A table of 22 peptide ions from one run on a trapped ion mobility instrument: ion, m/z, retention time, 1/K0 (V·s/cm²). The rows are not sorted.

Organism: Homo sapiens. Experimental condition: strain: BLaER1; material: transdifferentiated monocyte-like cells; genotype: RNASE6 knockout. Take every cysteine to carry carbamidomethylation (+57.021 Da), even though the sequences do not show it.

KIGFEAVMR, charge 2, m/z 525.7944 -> 1/K0 0.865, RT 35.6 min
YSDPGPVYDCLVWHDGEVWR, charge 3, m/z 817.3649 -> 1/K0 0.938, RT 78.4 min
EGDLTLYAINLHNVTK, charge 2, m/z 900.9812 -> 1/K0 1.169, RT 69.0 min
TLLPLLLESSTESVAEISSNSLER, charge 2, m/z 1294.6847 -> 1/K0 1.345, RT 92.2 min
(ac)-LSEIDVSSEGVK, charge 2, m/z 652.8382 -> 1/K0 0.941, RT 50.7 min
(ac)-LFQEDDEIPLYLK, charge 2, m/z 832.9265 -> 1/K0 1.066, RT 88.6 min
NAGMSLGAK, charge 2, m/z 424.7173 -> 1/K0 0.758, RT 28.5 min
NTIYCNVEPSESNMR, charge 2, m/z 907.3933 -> 1/K0 1.071, RT 36.8 min
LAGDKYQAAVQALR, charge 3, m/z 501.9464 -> 1/K0 0.783, RT 40.3 min
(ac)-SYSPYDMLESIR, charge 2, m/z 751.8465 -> 1/K0 0.980, RT 86.3 min
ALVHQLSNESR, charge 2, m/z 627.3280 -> 1/K0 0.923, RT 11.9 min
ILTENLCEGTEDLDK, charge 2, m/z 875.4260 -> 1/K0 1.075, RT 53.5 min
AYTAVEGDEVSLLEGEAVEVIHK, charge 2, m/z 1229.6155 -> 1/K0 1.354, RT 84.0 min
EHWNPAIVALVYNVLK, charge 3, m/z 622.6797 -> 1/K0 0.904, RT 91.2 min
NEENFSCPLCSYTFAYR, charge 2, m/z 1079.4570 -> 1/K0 1.171, RT 73.4 min
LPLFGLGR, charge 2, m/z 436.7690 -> 1/K0 0.792, RT 68.9 min
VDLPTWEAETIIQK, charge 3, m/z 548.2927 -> 1/K0 0.829, RT 76.5 min
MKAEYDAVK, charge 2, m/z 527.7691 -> 1/K0 0.869, RT 9.4 min
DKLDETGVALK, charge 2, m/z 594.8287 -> 1/K0 0.904, RT 25.1 min
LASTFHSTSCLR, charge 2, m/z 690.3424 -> 1/K0 0.989, RT 19.0 min
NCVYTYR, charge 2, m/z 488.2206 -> 1/K0 0.812, RT 14.7 min
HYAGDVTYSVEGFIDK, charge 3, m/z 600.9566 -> 1/K0 0.903, RT 64.5 min